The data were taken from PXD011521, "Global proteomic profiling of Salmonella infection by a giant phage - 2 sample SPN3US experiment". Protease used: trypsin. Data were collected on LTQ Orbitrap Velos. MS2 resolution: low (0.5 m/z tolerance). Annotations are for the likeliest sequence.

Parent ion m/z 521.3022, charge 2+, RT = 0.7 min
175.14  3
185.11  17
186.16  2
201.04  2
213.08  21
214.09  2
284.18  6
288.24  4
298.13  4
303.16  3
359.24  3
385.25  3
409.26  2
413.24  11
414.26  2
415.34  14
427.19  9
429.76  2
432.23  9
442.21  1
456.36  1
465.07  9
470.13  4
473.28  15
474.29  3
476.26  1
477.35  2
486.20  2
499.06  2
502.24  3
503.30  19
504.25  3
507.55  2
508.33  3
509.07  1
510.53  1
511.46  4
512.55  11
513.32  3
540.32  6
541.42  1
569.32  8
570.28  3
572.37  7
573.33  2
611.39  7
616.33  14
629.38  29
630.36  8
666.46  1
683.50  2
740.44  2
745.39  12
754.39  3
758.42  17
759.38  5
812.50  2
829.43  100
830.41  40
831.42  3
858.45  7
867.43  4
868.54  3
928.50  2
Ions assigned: 175.14 (y1), 288.24 (y2), 359.24 (y3), 473.28 (y4), 572.37 (y5), 629.38 (y6), 758.42 (y7), 829.43 (y8), 415.34 (y8++), 928.50 (y9), 465.07 (y9++), 213.08 (b2), 284.18 (b3), 413.24 (b4), 470.13 (b5), 569.32 (b6), 754.39 (b8), 867.43 (b9), 611.39 (y6-H2O), 740.44 (y7-H2O), 185.11 (a2), 385.25 (a4), 512.55 (parent-H2O++), 414.26 (b4 M+1), 474.29 (y4 M+1), 570.28 (b6 M+1), 573.33 (y5 M+1), 630.36 (y6 M+1), 759.38 (y7 M+1), 830.41 (y8 M+1)
ID: IVAEGVNALR
Confidence: very high, 99%
Lower-ranked matches: none close
Elemental formula: C45H80N14O14
Theoretical neutral mass: 1040.5978 Da
Explained intensity: 73%
Cleavages seen: 9 of 9
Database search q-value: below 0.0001
Order not shown by the fragments: none